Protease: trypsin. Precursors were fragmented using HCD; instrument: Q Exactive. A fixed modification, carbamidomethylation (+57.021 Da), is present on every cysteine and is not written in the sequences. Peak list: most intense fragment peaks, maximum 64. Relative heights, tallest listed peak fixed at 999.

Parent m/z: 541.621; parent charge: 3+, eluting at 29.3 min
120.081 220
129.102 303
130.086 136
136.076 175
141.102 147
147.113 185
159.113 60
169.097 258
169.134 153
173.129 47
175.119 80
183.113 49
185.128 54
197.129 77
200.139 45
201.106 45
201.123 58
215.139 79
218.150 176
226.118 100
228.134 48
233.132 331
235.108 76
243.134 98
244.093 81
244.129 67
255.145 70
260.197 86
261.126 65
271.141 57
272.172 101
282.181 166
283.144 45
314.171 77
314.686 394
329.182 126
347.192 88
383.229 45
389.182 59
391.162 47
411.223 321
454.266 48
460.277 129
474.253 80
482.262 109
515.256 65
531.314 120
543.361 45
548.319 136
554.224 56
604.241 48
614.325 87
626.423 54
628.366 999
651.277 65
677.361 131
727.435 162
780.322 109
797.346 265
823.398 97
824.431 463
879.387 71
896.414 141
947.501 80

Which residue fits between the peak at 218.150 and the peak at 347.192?
The observed gap, 129.042, agrees with the residue mass of glutamine (Q) with deamidation, 129.043.

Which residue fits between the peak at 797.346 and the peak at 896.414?
The residue matching the gap of 99.068 is valine (V), residue mass 99.068.

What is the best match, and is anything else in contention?
DKYFNEVVPALQ(deam)AK (99%)

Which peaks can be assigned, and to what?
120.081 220 imm F
129.102 303 y1-H2O
130.086 136 y1-NH3
136.076 175 imm Y
141.102 147 int(PA-CO)
147.113 185 y1
159.113 60 ?
169.097 258 int(PA)
169.134 153 int(VP-CO)
173.129 47 ?
175.119 80 ?
183.113 49 ?
185.128 54 int(AL)
197.129 77 int(VP)
200.139 45 y2-H2O
201.106 45 ?
201.123 58 y2-NH3
215.139 79 int(LQ(deam)-CO)
218.150 176 y2
226.118 100 b2-H2O
228.134 48 ?
233.132 331 ?
235.108 76 ?
243.134 98 int(LQ(deam))
244.093 81 int(NE)
244.129 67 b2
255.145 70 ?
260.197 86 ?
261.126 65 ?
271.141 57 ?
272.172 101 ?
282.181 166 int(PAL)
283.144 45 ?
314.171 77 int(ALQ(deam))
314.686 394 y6²⁺
329.182 126 y3-H2O
347.192 88 y3
383.229 45 ?
389.182 59 b3-H2O
391.162 47 int(FNE)
411.223 321 int(PALQ(deam))
454.266 48 ?
460.277 129 y4
474.253 80 ?
482.262 109 int(PALQ(deam)A)
515.256 65 ?
531.314 120 y5
543.361 45 ?
548.319 136 ?
554.224 56 int(YFNE)
604.241 48 ?
614.325 87 ?
626.423 54 ?
628.366 999 y6
651.277 65 b5-NH3
677.361 131 ?
727.435 162 y7
780.322 109 b6-NH3
797.346 265 b6
823.398 97 ?
824.431 463 ?
879.387 71 b7-NH3
896.414 141 b7
947.501 80 ?

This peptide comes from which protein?
Large ribosomal subunit protein uL5 (rplE, A3DJI4, Acetivibrio thermocellus), residues 8 to 21.

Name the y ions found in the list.
y1, y2, y3, y4, y5, y6 and y7.

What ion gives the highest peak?
The ion observed at m/z 628.366 is y6. It represents the last 6 residues (PALQAK), charge 1+.

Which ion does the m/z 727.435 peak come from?
m/z 727.435 is y7: the last 7 residues (VPALQAK), charge 1+.